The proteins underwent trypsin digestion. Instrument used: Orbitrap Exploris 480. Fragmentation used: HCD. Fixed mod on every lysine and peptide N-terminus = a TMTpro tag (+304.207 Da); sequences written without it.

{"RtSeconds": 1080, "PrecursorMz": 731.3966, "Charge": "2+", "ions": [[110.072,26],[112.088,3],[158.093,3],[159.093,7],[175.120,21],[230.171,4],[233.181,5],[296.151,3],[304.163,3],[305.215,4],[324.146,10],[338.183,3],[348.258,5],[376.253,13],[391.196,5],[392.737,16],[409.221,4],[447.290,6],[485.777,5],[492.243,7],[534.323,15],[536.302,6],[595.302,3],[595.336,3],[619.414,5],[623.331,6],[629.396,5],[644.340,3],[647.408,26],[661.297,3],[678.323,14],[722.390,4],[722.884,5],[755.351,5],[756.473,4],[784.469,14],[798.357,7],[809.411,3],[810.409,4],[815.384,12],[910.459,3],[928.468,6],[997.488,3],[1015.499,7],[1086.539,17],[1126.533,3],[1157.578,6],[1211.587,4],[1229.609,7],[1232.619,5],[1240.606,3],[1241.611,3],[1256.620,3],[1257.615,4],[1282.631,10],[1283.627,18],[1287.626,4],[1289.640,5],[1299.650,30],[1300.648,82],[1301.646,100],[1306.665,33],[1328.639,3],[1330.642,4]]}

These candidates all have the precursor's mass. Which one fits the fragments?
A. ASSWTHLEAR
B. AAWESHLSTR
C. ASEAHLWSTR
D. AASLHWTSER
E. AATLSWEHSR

D
Counting the matched b and y ions gives 4 for A, 6 for B, 4 for C, 18 for D and 6 for E.

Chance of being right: 99%
What each peak is:
ion	m/z
H immonium	110.072
R-NH3 immonium	112.088
y1-NH3	158.093
W immonium	159.093
y1	175.120
int HW-CO	296.151
y2	304.163
whole tag	305.215
int HW	324.146
int SLH	338.183
a1	348.258
b1	376.253
y3	391.196
b5++	392.737
int ASLH	409.221
b2	447.290
b6++	485.777
y4	492.243
b3	534.323
b7++	536.302
a4	619.414
b4-H2O	629.396
b9++	644.340
b4	647.408
y5-NH3	661.297
y5	678.323
parent-H2O++	722.390
parent-NH3++	722.884
a5	756.473
b5	784.469
y6-NH3	798.357
y6	815.384
y7-H2O	910.459
y7	928.468
y8-H2O	997.488
y8	1015.499
y9	1086.539